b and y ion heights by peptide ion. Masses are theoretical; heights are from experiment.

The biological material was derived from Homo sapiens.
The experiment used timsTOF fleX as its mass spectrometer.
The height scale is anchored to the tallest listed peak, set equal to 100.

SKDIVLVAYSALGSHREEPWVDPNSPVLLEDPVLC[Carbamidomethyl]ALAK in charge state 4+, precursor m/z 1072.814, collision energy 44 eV
986.534 100 "y9"
1228.661 25 "y11"
1115.577 15 "y10"
976.014 10 "y18(2+)"
1118.588 10 "y20(2+)"
1167.114 10 "y21(2+)"
1027.039 10 "b19(2+)"
543.314 10 "b5"
978.513 10 "b18(2+)"
1541.832 9 "b15"
871.507 9 "y8"
1317.741 8 "b13"
1260.720 8 "b12"
1076.599 7 "b10"
1440.813 7 "y13"
771.420 7 "b15(2+)"
918.500 6 "y17(2+)"
1025.548 5 "y19(2+)"
1474.251 5 "b27(2+)"
1341.745 4 "y12"
1120.079 3 "b20(2+)"
1169.613 3 "b21(2+)"
989.567 3 "b9"
1227.127 3 "b22(2+)"
1147.636 3 "b11"
1231.635 3 "y22(2+)"
913.992 2 "b17(2+)"
774.454 1 "y7"
1275.653 1 "b23(2+)"
1376.190 1 "b25(2+)"

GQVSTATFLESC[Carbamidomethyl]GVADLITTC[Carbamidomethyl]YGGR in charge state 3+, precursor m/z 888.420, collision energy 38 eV
927.435 100 "y8"
1239.586 98 "y23(2+)"
1146.535 93 "y21(2+)"
1009.969 92 "y18(2+)"
1040.519 87 "y9"
1034.515 85 "b10"
879.893 80 "y16(2+)"
1155.546 77 "y10"
905.473 41 "b9"
407.679 39 "y7(2+)"
792.389 38 "b8"
936.435 16 "y17(2+)"

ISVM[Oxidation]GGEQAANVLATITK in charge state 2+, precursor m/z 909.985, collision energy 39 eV
1001.599 100 "y10"
1129.658 71 "y11"
889.408 61 "b9"
859.525 55 "y8"
930.562 36 "y9"
818.371 34 "b8"
960.445 29 "b10"
690.313 13 "b7"

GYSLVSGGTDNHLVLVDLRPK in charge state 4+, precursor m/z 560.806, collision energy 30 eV
939.599 100 "y8"
817.455 83 "y15(2+)"
910.505 63 "y17(2+)"
1052.683 56 "y9"
840.530 14 "y7"

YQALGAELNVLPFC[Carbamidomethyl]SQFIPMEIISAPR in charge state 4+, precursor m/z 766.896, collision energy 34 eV
1013.545 100 "y9"
1003.516 75 "y17(2+)"
1172.631 73 "b11"
785.452 60 "y7"
846.436 60 "b8"
960.479 47 "b9"
946.974 46 "y16(2+)"
1059.547 34 "b10"
916.492 29 "y8"

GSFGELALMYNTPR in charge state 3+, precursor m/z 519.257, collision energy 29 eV
706.356 100 "y12(2+)"
965.487 38 "y8"
662.314 18 "b7"
1078.571 16 "y9"

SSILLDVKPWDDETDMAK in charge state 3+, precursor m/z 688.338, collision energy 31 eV
888.430 100 "y15(2+)"
924.362 100 "y8"
831.888 71 "y14(2+)"
1207.494 53 "y10"
944.972 38 "y16(2+)"
464.217 35 "y4"

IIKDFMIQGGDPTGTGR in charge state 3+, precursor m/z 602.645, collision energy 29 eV
703.337 100 "y7"
1058.522 56 "y11"
1103.592 56 "b10"
945.438 53 "y10"
861.490 52 "b7"
790.380 34 "y15(2+)"
989.549 32 "b8"
748.406 27 "b6"
726.333 17 "y14(2+)"
817.380 12 "y9"
588.310 11 "y6"

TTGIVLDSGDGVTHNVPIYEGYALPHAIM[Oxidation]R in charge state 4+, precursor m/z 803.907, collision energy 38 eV
1127.576 100 "y20(2+)"
999.007 72 "y17(2+)"
677.336 50 "b14(2+)"
1063.524 48 "b21(2+)"
1087.572 46 "y9"
924.508 43 "y8"
959.468 24 "b10"
1049.531 22 "y18(2+)"
1115.558 22 "b12"
853.471 19 "y7"